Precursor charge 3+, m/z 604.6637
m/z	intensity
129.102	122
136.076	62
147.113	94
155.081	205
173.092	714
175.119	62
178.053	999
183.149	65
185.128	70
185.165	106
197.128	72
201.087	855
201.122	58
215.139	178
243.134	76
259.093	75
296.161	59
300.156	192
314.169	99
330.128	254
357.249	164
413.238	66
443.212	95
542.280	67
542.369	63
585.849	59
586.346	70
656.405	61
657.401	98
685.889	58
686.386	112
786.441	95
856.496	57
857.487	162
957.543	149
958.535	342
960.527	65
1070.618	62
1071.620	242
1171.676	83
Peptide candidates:
* AEEIAEVITAENGKPLK (confidence 0.99)
Formula: C79H134N20O28; Monoisotopic mass: 1810.9676 Da; Precursor error: +0.9 ppm; Share of listed intensity explained: 47%; Residues the ladder does not order: A1-E2, A5-V7, A10-E11, G13-K14, P15-L16
Identified fragments: 129.10 [y1-H2O+]; 147.11 [y1+]; 173.09 [a2+]; 201.09 [b2+]; 296.16 [int(EIA-H2O)]; 300.16 [int(AEV)]; 314.17 [int(EIA)]; 330.13 [b3+]; 357.25 [y3+]; 413.24 [int(IAEV)]; 443.21 [b4+]; 542.37 [y5+]; 656.41 [y6+]; 856.50 [y8+]; 957.54 [y9+]; 1070.62 [y10+]

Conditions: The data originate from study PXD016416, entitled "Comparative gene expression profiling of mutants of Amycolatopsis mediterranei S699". Species sampled: Amycolatopsis mediterranei S699. The sample: material: cells. The digest was prepared with trypsin. Source instrument: Q Exactive.